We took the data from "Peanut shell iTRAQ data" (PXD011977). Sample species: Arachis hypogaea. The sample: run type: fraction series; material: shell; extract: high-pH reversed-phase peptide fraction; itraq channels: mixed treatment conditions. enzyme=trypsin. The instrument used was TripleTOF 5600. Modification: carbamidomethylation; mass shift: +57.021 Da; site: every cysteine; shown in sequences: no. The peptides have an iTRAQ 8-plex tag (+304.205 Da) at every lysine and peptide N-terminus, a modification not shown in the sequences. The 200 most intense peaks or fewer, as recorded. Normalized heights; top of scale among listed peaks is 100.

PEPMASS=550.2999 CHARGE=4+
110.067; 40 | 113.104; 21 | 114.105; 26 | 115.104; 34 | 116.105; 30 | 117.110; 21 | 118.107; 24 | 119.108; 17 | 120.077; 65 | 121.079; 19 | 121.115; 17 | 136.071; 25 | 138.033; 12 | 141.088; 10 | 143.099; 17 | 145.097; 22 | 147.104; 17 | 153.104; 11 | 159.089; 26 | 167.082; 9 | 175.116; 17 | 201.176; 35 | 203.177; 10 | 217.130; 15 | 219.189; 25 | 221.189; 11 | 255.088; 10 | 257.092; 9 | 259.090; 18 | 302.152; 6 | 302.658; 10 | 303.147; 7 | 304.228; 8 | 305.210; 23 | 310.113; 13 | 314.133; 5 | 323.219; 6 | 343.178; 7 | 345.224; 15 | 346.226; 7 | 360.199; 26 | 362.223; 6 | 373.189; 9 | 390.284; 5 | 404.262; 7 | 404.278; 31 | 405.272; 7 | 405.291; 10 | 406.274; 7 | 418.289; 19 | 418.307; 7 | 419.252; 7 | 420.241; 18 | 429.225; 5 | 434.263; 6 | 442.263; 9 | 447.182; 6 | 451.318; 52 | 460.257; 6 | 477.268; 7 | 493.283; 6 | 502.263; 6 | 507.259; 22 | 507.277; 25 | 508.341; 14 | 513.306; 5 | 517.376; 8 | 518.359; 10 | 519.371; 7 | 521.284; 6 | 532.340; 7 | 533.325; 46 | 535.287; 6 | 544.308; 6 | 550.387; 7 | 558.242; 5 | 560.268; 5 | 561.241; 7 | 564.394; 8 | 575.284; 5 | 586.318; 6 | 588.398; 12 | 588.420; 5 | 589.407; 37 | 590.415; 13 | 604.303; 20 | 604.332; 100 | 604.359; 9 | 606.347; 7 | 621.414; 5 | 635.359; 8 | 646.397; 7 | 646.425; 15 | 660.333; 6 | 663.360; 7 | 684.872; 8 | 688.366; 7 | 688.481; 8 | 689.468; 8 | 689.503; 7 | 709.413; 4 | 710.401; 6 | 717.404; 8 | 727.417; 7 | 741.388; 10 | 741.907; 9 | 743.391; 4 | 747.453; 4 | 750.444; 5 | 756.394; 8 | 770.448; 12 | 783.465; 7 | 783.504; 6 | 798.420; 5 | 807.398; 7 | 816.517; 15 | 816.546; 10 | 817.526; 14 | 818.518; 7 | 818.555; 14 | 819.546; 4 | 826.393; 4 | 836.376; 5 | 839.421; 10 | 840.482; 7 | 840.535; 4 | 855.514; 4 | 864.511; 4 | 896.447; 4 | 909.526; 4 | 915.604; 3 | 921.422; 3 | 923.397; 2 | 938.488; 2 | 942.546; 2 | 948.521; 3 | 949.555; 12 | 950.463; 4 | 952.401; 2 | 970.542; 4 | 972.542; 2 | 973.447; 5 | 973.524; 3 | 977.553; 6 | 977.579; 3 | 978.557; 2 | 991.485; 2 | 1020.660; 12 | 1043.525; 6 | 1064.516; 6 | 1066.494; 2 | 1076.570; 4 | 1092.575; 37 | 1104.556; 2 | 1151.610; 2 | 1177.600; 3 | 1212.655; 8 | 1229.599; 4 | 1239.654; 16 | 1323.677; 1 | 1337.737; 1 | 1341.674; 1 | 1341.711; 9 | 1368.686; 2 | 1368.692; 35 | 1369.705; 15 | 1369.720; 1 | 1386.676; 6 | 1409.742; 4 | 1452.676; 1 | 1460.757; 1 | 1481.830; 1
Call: IDIHGHDFELIPFGAGR
Confidence in the match: very strong, 99%
Modified residues: only the fixed ones; Calculated monoisotopic mass: 2197.1587 Da; Error: +5.4 ppm; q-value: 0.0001; Order not shown by the fragments: G14-G16
Identified fragments:
reporter	113.104
reporter	114.105
reporter	115.104
reporter	116.105
reporter	117.110
reporter	118.107
reporter	119.108
reporter	121.115
y1	175.116
int(PFG)	302.152
y6++	302.658
cleaved tag	305.210
int(GHD)	310.113
y4-NH3	343.178
y4	360.199
int(PFGA)	373.189
b1	418.289
y5	507.259
b2	533.325
y6	604.332
b3	646.397
y7	717.404
b10++	741.388
b4	783.465
b5	840.482
a6	949.555
b6	977.553
b6 13C	978.557
b7	1092.575
b8	1239.654
y12-NH3	1341.674
b9	1368.692
b9 13C	1369.705